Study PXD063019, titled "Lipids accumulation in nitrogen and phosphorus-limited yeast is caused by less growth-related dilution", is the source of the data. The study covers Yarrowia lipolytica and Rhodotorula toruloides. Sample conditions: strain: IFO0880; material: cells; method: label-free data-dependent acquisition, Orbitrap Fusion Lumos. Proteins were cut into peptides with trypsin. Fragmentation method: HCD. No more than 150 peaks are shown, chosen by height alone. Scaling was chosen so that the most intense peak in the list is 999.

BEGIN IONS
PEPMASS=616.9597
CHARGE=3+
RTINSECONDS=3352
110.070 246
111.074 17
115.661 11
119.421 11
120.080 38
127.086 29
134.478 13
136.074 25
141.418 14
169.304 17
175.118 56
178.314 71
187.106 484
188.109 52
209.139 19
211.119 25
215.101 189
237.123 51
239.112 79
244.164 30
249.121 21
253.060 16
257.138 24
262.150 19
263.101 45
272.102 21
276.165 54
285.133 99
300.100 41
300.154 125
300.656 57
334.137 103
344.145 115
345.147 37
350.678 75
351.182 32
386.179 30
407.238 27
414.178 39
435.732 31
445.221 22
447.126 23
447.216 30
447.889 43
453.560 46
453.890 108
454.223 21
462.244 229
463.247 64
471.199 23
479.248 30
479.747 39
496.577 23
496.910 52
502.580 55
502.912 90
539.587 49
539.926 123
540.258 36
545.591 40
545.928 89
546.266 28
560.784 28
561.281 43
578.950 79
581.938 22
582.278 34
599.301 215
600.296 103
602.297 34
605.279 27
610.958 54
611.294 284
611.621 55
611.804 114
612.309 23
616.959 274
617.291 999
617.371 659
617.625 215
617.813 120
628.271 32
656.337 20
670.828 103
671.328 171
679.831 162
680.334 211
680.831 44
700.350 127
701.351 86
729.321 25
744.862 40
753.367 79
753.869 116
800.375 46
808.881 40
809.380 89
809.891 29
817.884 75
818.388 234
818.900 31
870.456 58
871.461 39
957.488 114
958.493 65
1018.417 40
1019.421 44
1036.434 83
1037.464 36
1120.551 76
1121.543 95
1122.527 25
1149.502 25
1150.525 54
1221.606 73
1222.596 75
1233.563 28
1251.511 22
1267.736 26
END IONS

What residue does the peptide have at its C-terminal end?
Arginine (R)

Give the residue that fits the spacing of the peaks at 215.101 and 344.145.
The observed gap, 129.044, agrees with the residue mass of glutamate (E), 129.043.

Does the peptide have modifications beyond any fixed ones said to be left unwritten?
No reportable modification.

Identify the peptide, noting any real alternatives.
DVEFHTYSGLTHWTR
Confidence in the match: 99%
Other contenders: nothing close

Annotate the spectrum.
immonium H at 110.070; immonium H iso1 at 111.074; immonium F at 120.080; immonium Y at 136.074; y1 at 175.118; a2 at 187.106; a2 iso1 at 188.109; int HT-CO at 211.119; b2 at 215.101; int HT at 239.112; int FH-CO at 257.138; y2 at 276.165; int FH at 285.133; y4++ at 300.154; y4++ iso1 at 300.656; b3 at 344.145; b3 iso1 at 345.147; y5++ at 350.678; y5++ iso1 at 351.182; int FHT at 386.179; int EFH at 414.178; y7++ at 435.732; y3-NH3 at 445.221; y3 at 462.244; y3 iso1 at 463.247; y8++ at 479.248; y12+++ at 502.580; y12+++ iso1 at 502.912; y13+++ at 545.591; y9++ at 560.784; y4-NH3 at 582.278; y4 at 599.301; y10-H2O++ at 602.297; precursor-H2O+++ at 610.958; y10++ at 611.294; precursor+++ at 616.959; b5 at 628.271; y11-H2O++ at 670.828; y11++ at 679.831; y11++ iso1 at 680.334; y11++ iso2 at 680.831; y5 at 700.350; y5 iso1 at 701.351; b6 at 729.321; y12-NH3++ at 744.862; y12++ at 753.367; y12++ iso1 at 753.869; y13-H2O++ at 808.881; y13-NH3++ at 809.380; y13++ at 817.884; y7 at 870.456; y7 iso1 at 871.461; y8 at 957.488; y8 iso1 at 958.493; b9-H2O at 1018.417; b9-H2O iso1 at 1019.421; b9 at 1036.434; y9 at 1120.551; b10 at 1149.502; y10 at 1221.606